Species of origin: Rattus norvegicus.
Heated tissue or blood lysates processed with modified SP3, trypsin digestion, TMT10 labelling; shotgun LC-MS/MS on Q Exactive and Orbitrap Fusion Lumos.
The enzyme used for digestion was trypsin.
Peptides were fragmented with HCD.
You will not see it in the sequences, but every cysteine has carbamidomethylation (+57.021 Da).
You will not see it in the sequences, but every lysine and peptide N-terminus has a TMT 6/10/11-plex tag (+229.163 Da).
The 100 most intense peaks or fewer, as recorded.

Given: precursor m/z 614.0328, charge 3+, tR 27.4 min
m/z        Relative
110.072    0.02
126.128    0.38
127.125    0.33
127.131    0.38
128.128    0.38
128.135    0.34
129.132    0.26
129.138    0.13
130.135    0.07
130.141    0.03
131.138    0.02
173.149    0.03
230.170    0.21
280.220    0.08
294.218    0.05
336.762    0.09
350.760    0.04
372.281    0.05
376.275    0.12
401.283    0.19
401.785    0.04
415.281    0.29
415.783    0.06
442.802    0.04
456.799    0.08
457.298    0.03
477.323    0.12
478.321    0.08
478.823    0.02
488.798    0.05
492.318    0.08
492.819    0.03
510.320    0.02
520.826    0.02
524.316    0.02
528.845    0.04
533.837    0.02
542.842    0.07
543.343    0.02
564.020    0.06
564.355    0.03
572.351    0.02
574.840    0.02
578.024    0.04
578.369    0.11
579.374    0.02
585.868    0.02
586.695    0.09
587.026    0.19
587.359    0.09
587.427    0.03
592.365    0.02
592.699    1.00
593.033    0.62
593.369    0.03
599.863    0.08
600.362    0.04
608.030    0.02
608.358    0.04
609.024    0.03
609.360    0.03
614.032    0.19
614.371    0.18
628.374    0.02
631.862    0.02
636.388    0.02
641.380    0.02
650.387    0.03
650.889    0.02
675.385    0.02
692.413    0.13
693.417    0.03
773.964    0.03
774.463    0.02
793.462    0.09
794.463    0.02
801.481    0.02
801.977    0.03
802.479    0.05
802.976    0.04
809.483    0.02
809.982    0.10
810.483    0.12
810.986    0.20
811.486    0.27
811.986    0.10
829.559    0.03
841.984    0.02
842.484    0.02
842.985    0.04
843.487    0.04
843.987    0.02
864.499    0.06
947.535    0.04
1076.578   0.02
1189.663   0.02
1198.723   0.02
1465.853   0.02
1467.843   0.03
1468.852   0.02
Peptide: KLEM[+15.9949]ATNTTK
Confidence in the match: 99%
Backbone bonds with an ion: 9 of 9 | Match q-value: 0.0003
Annotated peaks: reporter ion = 126.128, reporter ion = 127.125, reporter ion = 127.131, reporter ion = 128.128, reporter ion = 128.135, reporter ion = 129.132, reporter ion = 129.138, reporter ion = 130.135, reporter ion = 130.141, reporter ion = 131.138, tag ion = 230.170, b1++ = 294.218, b2++ = 350.760, y1+ = 376.275, b3++ = 415.281, b3++ isotope = 415.783, y2+ = 477.323, b4++ = 488.798, b5++ = 524.316, b6++ = 574.840, y3+ = 578.369, y3+ isotope = 579.374, b1+ = 587.427, p-CH4SO+++ = 592.699, p-CH4SO+++ isotope = 593.033, p-CH4SO+++ 2nd isotope = 593.369, p-H2O+++ = 608.030, p-NH3+++ = 608.358, p+++ = 614.032, p+++ isotope = 614.371, b7++ = 631.862, y4-NH3+ = 675.385, y4+ = 692.413, y4+ isotope = 693.417, y5+ = 793.462, y5+ isotope = 794.463, b3+ = 829.559, y6+ = 864.499, y7-CH4SO+ = 947.535, y8-CH4SO+ = 1076.578, y9-CH4SO+ = 1189.663, b7-CH4SO+ = 1198.723